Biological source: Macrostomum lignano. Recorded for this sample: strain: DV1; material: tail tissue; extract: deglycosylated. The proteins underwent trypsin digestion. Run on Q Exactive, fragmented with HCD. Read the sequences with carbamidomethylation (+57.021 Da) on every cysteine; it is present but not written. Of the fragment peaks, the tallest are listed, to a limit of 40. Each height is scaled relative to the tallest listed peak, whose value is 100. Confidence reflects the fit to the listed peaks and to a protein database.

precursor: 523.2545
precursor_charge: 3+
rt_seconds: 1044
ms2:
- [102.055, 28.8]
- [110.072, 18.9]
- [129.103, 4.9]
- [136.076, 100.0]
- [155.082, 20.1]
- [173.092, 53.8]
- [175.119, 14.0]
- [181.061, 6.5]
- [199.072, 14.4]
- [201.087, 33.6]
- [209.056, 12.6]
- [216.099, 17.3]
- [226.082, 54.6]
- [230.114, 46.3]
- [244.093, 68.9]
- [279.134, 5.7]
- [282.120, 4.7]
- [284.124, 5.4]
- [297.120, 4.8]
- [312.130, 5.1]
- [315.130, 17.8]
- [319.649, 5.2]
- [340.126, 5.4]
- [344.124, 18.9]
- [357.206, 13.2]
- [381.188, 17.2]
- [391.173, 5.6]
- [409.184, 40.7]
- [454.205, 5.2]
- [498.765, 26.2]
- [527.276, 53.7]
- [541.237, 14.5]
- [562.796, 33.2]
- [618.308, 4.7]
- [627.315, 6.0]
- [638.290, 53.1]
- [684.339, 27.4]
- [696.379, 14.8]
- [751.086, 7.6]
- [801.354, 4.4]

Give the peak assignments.
175.119 -> y1; 357.206 -> y6^2; 498.765 -> y9^2; 527.276 -> y10^2; 562.796 -> y11^2; 627.315 -> y12^2; 684.339 -> y13^2; 201.087 -> b2; 315.130 -> b3; 696.379 -> y6-NH3; 618.308 -> y12-H2O^2; 297.120 -> b3-H2O; 173.092 -> a2; 284.124 -> int PGE; 102.055 -> imm(E)

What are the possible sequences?
AENEAGPGEPTRPSR (0.99)

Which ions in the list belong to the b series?
b2 and b3.

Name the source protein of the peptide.
non-specific serine/threonine protein kinase (BOX15_Mlig034205g3, A0A267EX76), residues 2409 to 2423 (other genes whose proteins hold it: 3).